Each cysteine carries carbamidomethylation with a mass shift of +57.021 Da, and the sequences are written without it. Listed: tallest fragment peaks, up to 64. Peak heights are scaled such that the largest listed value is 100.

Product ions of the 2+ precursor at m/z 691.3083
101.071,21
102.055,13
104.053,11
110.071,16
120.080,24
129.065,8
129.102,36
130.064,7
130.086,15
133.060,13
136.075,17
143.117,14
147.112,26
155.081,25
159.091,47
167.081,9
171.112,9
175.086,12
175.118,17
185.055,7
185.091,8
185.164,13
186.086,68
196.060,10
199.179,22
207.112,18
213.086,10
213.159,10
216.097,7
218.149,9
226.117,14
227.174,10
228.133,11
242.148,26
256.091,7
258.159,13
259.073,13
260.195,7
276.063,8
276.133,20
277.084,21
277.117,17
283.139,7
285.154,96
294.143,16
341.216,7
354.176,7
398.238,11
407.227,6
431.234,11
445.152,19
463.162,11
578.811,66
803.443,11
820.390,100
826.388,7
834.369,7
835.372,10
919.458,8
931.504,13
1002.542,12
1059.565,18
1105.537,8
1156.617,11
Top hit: EM(+15.99)WVPYEAGQR [highly likely, 90%]
Modified residues: oxidation on M2
Mass error: -8.1 ppm
Share of listed intensity explained: 28%
Backbone bonds with an ion: 5 of 10
Source protein: Desmoplakin b (LOC115591463, A0A671W225)
Species: Sparus aurata
Order not shown by the fragments: E1-M2, P5-E7, A8-Q10
Matched peaks: [(820.39, "y7"), (159.09, "immonium W"), (277.08, "b2"), (101.07, "immonium Q"), (445.15, "b3-H2O"), (175.12, "y1"), (136.08, "immonium Y"), (259.07, "b2-H2O"), (102.06, "a1"), (431.23, "y4"), (104.05, "immonium M"), (463.16, "b3"), (213.09, "b2-CH4SO"), (1105.54, "y9"), (919.46, "y8")]
Likely co-fragmented peptide: LIPGAGATEIELAK (2+), giving y1 147.11, y2 218.15, b2 227.17, y7 803.44, y9 931.50, y10 1002.54, y11 1059.57, y12 1156.62

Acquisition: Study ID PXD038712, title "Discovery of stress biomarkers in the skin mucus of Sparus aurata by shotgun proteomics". The sample derives from Sparus aurata. Experimental condition: material: skin mucus; treatment: hypoxia. The digesting enzyme was trypsin. Mass spectrometer: Q Exactive.